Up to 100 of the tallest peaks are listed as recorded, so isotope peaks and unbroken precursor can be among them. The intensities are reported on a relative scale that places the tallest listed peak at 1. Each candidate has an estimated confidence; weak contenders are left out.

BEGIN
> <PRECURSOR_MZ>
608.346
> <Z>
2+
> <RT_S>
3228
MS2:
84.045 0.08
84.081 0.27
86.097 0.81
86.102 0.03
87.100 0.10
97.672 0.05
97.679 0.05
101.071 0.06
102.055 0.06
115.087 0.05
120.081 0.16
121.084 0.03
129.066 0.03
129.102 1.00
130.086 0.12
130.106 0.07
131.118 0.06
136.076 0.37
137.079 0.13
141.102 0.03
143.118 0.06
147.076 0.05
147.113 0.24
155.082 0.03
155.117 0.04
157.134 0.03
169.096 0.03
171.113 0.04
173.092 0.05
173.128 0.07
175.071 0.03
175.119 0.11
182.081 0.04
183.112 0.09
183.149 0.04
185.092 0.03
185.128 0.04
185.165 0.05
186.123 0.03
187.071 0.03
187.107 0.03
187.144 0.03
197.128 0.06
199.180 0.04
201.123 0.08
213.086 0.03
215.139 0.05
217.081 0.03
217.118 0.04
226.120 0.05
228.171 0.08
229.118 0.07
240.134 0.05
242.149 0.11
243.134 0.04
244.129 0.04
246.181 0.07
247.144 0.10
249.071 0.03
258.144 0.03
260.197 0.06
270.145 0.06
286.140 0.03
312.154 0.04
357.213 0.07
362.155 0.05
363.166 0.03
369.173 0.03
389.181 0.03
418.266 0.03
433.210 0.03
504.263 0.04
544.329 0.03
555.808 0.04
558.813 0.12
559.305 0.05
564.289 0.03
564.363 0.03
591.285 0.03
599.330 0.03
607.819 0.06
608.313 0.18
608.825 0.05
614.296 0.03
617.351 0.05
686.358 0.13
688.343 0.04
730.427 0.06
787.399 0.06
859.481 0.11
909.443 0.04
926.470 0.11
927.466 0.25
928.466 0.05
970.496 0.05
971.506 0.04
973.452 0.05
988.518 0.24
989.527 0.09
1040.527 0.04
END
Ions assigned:
147.113 → y1 +K
246.181 → y2 +V
504.263 → y4 +EE
617.351 → y5 +L
730.427 → y6 +L
859.481 → y7 +E
988.518 → y8 +Q[Deamidated]
558.813 → y9²⁺ +K
228.171 → b2 +VK
357.213 → b3 +Q[Deamidated]
599.330 → b5 +EL
970.496 → b8 +LEE
129.102 → y1-H2O
130.086 → y1-NH3
84.045 → immonium E-H2O
84.081 → immonium K-NH3
86.097 → immonium L/I
102.055 → immonium E
87.100 → immonium L/I isotope
130.106 → y1-H2O isotope
971.506 → b8 isotope
989.527 → y8 isotope
Proposed peptide: VKQ[Deamidated]ELLEEVK (confident)
Modified residues: deamidation on Q3
Formula: C54H94N12O19
Calculated mass: 1214.6758 Da
Protein match: Vasodilator-stimulated phosphoprotein (VASP, P50552)
Residues: 347-356
Taxon: Homo sapiens
Residues whose order the peaks leave open: none

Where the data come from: Source organism: Homo sapiens. Palaeoproteomic analysis of dental calculus from premodern commoners buried in an urban cemetery, used to identify dietary proteins and assess the accessibility of food items. Calculus from each individual was extracted separately, and EDTA and pellet fractions were analysed by LC-MS/MS alongside bone collagen stable isotope analysis. The sample: material: dental calculus (archaeological). Digestion enzyme: trypsin. Fragmentation was carried out by HCD, with Q Exactive Plus as the instrument.